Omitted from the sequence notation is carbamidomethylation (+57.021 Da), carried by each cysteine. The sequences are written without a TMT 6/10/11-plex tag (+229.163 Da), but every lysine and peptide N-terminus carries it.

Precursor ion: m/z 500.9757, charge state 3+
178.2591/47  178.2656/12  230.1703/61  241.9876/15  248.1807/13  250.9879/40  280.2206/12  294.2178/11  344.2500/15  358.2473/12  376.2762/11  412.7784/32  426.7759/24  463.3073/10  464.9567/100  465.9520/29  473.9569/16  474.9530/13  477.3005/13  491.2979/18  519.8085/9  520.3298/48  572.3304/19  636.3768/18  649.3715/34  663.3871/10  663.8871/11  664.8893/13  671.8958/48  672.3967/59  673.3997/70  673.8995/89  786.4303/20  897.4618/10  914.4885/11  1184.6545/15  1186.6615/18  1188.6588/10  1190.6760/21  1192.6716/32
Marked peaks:
- 376.2762: y1 +K
- 463.3073: y2 +S
- 520.3298: y3 +G
- 649.3715: y4 +E
- 786.4303: y5 +H
- 914.4885: y6 +Q
- 294.2178: b1 2+ +K
- 358.2473: b2 2+ +Q
- 426.7759: b3 2+ +H
- 491.2979: b4 2+ +E
- 519.8085: b5 2+ +G
- 897.4618: y6-NH3
- 230.1703: intact tag
Ranked matches: {"KQHEGSK": 0.99}
Chemical formula: C57[13C]12H116N15[15N]3O18; Bond coverage: 6 of 6; From protein: Serine--tRNA ligase, cytoplasmic (SARS1, P26636); Protein's organism: Cricetulus griseus; Precursor neutral mass: 1499.905 Da; Order taken from the database: none

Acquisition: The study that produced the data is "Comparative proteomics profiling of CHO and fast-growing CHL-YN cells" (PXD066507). The biological material was derived from Cricetulus griseus. Recorded for this sample: tmt channels: CHO-K1-IgG cells, CHL-YN-IgG cells, lung tissue (triplicates); fraction: 12. Protein digestion was performed with trypsin. MS2 spectra: HCD, acquired on Orbitrap Fusion Lumos.